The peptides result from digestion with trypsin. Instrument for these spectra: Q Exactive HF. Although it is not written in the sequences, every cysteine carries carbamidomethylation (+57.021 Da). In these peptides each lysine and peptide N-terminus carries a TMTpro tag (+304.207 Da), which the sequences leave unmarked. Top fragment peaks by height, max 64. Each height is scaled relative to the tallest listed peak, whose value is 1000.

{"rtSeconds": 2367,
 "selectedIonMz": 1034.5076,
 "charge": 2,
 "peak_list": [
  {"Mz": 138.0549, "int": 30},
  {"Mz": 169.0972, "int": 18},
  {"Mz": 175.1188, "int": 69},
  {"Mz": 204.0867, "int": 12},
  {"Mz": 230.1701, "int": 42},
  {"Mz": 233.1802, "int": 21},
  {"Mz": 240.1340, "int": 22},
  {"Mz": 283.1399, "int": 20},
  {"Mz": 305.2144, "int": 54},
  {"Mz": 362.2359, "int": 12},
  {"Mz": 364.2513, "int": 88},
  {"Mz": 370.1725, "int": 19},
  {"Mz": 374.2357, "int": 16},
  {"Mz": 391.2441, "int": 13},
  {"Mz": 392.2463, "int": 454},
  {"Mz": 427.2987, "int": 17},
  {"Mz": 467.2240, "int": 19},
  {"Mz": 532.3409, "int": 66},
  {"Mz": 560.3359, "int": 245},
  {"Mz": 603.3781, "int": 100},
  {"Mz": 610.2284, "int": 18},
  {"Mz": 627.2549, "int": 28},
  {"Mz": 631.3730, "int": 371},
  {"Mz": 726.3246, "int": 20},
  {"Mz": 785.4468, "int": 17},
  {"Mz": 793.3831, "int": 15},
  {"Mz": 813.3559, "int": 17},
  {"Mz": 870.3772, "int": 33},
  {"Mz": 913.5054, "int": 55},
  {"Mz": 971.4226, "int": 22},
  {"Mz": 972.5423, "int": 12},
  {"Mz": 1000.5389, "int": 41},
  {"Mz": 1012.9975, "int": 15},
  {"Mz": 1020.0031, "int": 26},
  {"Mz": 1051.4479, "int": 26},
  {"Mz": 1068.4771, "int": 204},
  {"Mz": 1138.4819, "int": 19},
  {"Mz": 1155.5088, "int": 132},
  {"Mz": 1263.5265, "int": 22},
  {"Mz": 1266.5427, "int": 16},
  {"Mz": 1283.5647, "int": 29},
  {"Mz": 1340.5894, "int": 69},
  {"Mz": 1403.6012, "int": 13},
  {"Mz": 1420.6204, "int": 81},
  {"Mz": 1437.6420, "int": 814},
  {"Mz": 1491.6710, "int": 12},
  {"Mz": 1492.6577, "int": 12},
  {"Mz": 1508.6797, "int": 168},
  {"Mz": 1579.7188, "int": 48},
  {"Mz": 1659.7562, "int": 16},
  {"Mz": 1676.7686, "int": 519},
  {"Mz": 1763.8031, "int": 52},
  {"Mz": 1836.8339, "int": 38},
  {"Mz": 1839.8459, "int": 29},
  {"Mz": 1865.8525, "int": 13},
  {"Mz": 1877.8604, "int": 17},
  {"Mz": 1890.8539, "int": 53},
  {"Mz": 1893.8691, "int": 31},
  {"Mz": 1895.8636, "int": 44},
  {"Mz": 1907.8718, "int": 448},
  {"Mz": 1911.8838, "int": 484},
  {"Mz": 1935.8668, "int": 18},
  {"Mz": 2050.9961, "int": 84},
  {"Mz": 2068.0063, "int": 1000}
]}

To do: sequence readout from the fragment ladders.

With m/z 1034.5076 and charge 2+, the precursor has a neutral mass of 2067.001 Da.

y ions in order from the C-terminus, measured from water plus a proton (19.018):
y1 175.1188: +156.1010 = R
y3 467.2240: +292.1052 = a gap that may be E + Y (this step gives no order)
y4 627.2549: +160.0309 = C(+57.02)
y5 726.3246: +99.0697 = V
y6 813.3559: +87.0313 = S
y7 870.3772: +57.0213 = G
y8 971.4226: +101.0454 = T
y9 1068.4771: +97.0545 = P
y10 1155.5088: +87.0317 = S
y11 1283.5647: +128.0559 = Q
y12 1340.5894: +57.0247 = G
y13 1437.6420: +97.0526 = P
y14 1508.6797: +71.0377 = A
y15 1579.7188: +71.0391 = A
y16 1676.7686: +97.0498 = P
Mass difference, last y ion to MH+: 391.24 = S with the terminal +304.21

The b series is read from the N-terminus and starts from a proton (1.007):
b1 392.2463: +391.2390 = S with the terminal +304.21
b3 560.3359: +168.0896 = a gap that may be A + P (this step gives no order)
b4 631.3730: +71.0371 = A
b6 785.4468: +154.0738 = a gap that may be G + P (this step gives no order)
b7 913.5054: +128.0586 = Q
b8 1000.5389: +87.0335 = S

So far the sequence reads SPAAPGQSPTGSVC[292.1052 Da]R, with masses in place of the unread parts.

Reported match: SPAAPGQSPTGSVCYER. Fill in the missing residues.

The gap of 292.1052 is YE, calculated 292.106.
Its calculated mass is 2067.002 Da, and the precursor gives 2067.001.

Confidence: near certain, 99%
Labelled peaks: 2068.0063 = prec; 1437.6420 = y13; 1676.7686 = y16; 392.2463 = b1; 631.3730 = b4; 560.3359 = b3; 1068.4771 = y9; 1508.6797 = y14; 1155.5088 = y10; 603.3781 = a4; 364.2513 = a1; 1420.6204 = y13-NH3; 175.1188 = y1; 1340.5894 = y12; 532.3409 = a3; 913.5054 = b7; 305.2144 = intact tag; 1579.7188 = y15; 1000.5389 = b8; 870.3772 = y7; 1283.5647 = y11; 627.2549 = y4; 1051.4479 = y9-NH3; 240.1340 = PAA internal; 971.4226 = y8; 726.3246 = y5; 283.1399 = PGQ internal; 1138.4819 = y10-NH3; 467.2240 = y3; 370.1725 = PGQS internal; 610.2284 = y4-NH3; 169.0972 = PA internal; 785.4468 = b6; 813.3559 = y6; 1266.5427 = y11-NH3; 1659.7562 = y16-NH3; 972.5423 = a8